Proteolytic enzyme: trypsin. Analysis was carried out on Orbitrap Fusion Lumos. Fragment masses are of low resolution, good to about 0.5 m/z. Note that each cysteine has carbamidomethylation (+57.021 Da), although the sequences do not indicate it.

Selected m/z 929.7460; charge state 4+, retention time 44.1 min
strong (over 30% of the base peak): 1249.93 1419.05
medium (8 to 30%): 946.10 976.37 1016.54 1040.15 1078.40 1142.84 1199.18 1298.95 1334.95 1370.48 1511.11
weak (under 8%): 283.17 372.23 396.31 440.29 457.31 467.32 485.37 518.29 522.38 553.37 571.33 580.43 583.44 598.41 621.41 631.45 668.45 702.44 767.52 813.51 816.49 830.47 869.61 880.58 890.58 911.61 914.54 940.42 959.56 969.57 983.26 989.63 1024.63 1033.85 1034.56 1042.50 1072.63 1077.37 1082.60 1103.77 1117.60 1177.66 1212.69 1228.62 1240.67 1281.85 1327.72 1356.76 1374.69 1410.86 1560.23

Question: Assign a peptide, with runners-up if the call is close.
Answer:
* TAAQILPGQPAAVTLMSDAVRDSPLAVQFVEQHVR (prob. 99%)

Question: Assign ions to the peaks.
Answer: y5 668.45, y6 +V 767.52, y7 +F 914.54, y8 +Q 1042.50, y9^2 +V 571.33, y10 +A 1212.69, y17^2 976.37, y18^2 +D 1033.85, y19^2 +S 1077.37, y20^2 +M 1142.84, y21^2 +L 1199.18, y22^2 +T 1249.93, y23^2 +V 1298.95, y24^2 +A 1334.95, y25^2 +A 1370.48, y26^2 +P 1419.05, y26^3 946.10, y28^2 +GQ 1511.11, y29^3 +P 1040.15, b4 372.23, b5 +I 485.37, b6 +L 598.41, b9 +PGQ 880.58, b5-H2O 467.32, b6-H2O 580.43

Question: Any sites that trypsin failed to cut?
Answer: 1 missed: after R21.

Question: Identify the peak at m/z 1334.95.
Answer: What appears at m/z 1334.95 is y24^2, namely the last 24 residues (AVTLMSDAVRDSPLAVQFVEQHVR), charge 2+.

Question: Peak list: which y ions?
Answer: y5, y6, y7, y8, y9, y10, y17, y18, y19, y20, y21, y22, y23, y24, y25, y26, y28 and y29.